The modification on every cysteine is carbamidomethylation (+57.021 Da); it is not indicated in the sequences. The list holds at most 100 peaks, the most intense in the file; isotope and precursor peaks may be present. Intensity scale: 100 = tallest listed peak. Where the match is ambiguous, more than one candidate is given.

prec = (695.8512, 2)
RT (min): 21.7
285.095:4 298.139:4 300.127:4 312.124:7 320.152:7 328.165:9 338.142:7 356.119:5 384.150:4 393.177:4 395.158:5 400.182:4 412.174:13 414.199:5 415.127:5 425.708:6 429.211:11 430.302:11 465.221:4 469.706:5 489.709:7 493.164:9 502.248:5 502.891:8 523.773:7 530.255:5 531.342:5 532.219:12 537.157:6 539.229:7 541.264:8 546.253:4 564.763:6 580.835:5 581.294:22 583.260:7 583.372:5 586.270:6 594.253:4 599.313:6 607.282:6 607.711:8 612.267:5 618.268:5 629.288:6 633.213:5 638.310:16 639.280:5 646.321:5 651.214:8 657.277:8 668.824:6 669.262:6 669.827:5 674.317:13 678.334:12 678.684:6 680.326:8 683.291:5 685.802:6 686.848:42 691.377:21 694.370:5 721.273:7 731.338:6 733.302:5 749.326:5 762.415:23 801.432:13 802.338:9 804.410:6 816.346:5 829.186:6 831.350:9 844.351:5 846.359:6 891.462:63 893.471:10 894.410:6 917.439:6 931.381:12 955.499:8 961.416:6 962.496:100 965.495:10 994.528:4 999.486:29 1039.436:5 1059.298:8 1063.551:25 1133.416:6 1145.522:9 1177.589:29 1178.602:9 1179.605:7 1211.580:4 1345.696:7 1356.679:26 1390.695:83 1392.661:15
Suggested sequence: VNNTAEACTLAVK
Certainty: almost certain
Modified residues: only the fixed ones
Theoretical neutral mass: 1389.6922 Da
Intensity explained: 45%
Protein match: Regulatory protein, luxR family (SAMN05444388_11290, A0A1M5TXX1)
Peak annotations: y9 962.496, prec 1390.695, y8 891.462, prec-H2O 2+ 686.848, y11 1177.589, y10 1063.551, y7 762.415, y6 691.377, b4 429.211, y4 430.302, b3 328.165, b11 1145.522, y11 iso1 1178.602, y10-NH3 2+ 523.773, y11 iso2 1179.605, b6 629.288, b9 961.416, y5 531.342, b7-NH3 683.291, y12 2+ 646.321, b6-NH3 612.267

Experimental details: organism=Flavobacterium johnsoniae. Protein digestion was performed with trypsin. Acquisition instrument: timsTOF Pro.